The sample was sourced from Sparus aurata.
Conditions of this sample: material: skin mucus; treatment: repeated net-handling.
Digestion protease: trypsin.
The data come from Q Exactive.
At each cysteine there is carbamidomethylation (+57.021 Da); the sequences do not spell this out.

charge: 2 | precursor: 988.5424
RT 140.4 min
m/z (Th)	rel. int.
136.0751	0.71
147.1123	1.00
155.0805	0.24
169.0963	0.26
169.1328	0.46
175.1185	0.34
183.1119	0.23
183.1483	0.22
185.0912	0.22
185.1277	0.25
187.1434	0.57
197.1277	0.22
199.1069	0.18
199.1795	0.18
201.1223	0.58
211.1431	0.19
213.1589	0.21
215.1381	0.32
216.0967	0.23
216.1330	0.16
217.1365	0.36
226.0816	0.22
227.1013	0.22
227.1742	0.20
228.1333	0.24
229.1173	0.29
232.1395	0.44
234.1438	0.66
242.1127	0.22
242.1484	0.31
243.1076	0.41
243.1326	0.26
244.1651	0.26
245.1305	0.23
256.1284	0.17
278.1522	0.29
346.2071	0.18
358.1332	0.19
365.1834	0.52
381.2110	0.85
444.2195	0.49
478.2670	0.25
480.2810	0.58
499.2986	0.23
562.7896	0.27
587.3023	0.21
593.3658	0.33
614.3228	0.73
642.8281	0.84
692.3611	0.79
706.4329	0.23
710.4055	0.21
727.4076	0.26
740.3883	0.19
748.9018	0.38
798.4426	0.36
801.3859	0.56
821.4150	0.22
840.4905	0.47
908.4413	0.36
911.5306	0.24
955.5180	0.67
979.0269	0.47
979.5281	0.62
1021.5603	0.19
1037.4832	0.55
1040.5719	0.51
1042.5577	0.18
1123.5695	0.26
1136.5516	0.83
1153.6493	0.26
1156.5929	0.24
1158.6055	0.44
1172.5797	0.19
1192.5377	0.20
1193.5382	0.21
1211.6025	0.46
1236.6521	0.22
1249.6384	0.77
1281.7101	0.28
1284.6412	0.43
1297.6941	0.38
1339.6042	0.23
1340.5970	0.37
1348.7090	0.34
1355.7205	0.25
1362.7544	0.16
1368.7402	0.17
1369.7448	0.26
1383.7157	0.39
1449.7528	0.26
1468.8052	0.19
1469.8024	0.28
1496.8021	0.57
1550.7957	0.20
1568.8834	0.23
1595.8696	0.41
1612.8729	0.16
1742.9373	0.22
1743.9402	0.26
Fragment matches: 147.1123 y(1), 381.2110 y(3), 642.8281 b(11)++, 692.3611 b(12)++, 614.3228 b(5), 955.5180 b(8), 234.1438 y(2), 979.5281 p-H2O++, 480.2810 y(4), 1496.8021 b(13), 840.4905 b(7), 1284.6412 b(11), 1595.8696 b(14), 1383.7157 b(12), 748.9018 b(13)++, 798.4426 b(14)++, 593.3658 y(5), 1469.8024 a(13) 13C, 1743.9402 b(15) 13C, 727.4076 b(6), 478.2670 b(8)++, 1355.7205 a(12), 1156.5929 b(10), 499.2986 b(4), 1742.9373 b(15), 740.3883 b(13)-NH3++, 1021.5603 y(9), 1468.8052 a(13), 1042.5577 b(9), 1362.7544 y(12), 216.1330 y(2)-H2O
Candidate peptides: {"TRIQDLIDSNQVLVFSK": "very strong, 99%"}
Precursor error: -1.8 ppm | Intensity explained: 38% | Taxon: Sparus aurata | Residues whose order the peaks leave open: T1-Q4